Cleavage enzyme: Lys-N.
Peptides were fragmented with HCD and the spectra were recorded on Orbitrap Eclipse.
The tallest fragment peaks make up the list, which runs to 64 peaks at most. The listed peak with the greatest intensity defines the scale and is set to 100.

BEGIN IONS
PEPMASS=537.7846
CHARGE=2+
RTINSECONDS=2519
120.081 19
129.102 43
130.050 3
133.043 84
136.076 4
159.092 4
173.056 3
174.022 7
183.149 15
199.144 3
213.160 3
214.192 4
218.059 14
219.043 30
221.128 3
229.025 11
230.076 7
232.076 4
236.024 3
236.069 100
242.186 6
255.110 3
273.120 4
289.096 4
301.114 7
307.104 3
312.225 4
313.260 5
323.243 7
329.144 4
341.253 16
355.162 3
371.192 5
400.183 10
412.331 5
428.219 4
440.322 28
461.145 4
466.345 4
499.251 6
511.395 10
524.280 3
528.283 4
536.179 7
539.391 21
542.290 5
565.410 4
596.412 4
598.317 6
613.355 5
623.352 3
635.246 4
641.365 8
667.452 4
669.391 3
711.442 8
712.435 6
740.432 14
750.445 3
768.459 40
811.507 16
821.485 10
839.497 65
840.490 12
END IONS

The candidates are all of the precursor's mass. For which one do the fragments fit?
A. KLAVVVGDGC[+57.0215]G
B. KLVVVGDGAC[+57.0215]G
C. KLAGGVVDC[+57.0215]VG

Answer: B (KLVVVGDGAC[+57.0215]G). Looking at matched b and y ions, we get 4 for A, 12 for B and 2 for C.

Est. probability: 99%
Peak assignments: y2 236.069, imm(C(cam)) 133.043, b9 839.497, b8 768.459, b4 440.322, b5 539.391, b3 341.253, a9 811.507, y2-H2O 218.059, a5 511.395, b9-H2O 821.485, b7 711.442, internal GDGA 301.114, b3-H2O 323.243, internal GDG 230.076, y6 536.179, b2 242.186, a4 412.331, a3 313.260, internal VVGD 371.192, y7 635.246, b6 596.412, internal AC[+57.0215] 232.076, internal VGDG 329.144, y5-H2O 461.145, a2 214.192, y3-H2O 289.096, y3 307.104, internal LV 213.160, internal VV 199.144, b8-H2O 750.445, internal GD 173.056